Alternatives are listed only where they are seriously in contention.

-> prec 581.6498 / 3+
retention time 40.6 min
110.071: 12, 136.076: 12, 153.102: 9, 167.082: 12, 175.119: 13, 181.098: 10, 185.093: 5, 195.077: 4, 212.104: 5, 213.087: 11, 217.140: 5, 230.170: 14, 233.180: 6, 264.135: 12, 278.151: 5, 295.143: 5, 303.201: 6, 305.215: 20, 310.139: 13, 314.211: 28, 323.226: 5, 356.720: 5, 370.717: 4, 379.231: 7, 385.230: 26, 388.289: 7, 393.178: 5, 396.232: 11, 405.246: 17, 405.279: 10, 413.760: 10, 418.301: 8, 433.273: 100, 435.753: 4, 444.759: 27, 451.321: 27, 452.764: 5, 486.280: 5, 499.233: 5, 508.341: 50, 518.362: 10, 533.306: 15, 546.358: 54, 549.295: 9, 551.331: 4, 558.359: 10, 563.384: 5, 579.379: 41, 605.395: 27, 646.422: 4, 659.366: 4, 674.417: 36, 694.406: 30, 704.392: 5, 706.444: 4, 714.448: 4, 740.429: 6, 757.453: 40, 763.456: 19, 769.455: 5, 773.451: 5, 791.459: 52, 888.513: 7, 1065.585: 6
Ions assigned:
* 451.321 = y1 +K[+304.2071]
* 508.341 = y2 +G
* 579.379 = y3 +A
* 694.406 = y4 +D
* 791.459 = y5 +P
* 396.232 = y5 2+
* 888.513 = y6 +P
* 444.759 = y6 2+
* 433.273 = b1 +[+304.2071]-Q
* 546.358 = b2 +I
* 674.417 = b3 +Q
* 773.451 = y5-H2O
* 435.753 = y6-H2O 2+
* 486.280 = y7-H3PO4 2+
* 757.453 = b4-H3PO4
* 405.279 = a1
* 518.362 = a2
* 646.422 = a3
* 185.093 = internal-PD-CO
* 213.087 = internal-PD
* 310.139 = internal-PPD
* 305.215 = cleaved tag
ID: [+304.2071]-QIQT[+79.9663]PPDAGK[+304.2071]
Match confidence: high, 99%
Mods: a TMTpro tag on the N-terminus, phosphorylation on T4 and a TMTpro tag on K10; Formula: C61[13C]14H126N15[15N]4O25P; Mass error: +0.8 ppm; Explained intensity: 60%; Source protein: Transcription initiation factor TFIID subunit 3 (TAF3, Q5VWG9); Protein positions: 361-370; Protein's organism: Homo sapiens; Order taken from the database: none

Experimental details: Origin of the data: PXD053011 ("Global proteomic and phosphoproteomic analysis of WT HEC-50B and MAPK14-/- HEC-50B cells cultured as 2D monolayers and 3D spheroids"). Sample organism: Homo sapiens. The study asks how 3D spheroid culture, which mimics malignant peritoneal effusion, changes the proteome and phosphoproteome of high grade endometrial carcinoma cells, and whether the kinase MAPK14 (p38a) is needed for these changes. Wild type and MAPK14 knockout HEC-50B cells were grown as 2D monolayers or 3D spheroids for 12 days in biological triplicate, then TMTpro 16plex labelled and pooled. These runs are the phosphopeptide-enriched fractions of the pooled plex. Sample details: strain: HEC-50B; material: cells; time: 12 days culture; extract: phosphopeptides (Fe-NTA enrichment); mixed conditions: wild type and MAPK14 knockout, 2D monolayer and 3D spheroid; fraction: 3. Protease: trypsin. For these measurements the instrument was Orbitrap Exploris 480 and fragmentation was done by HCD.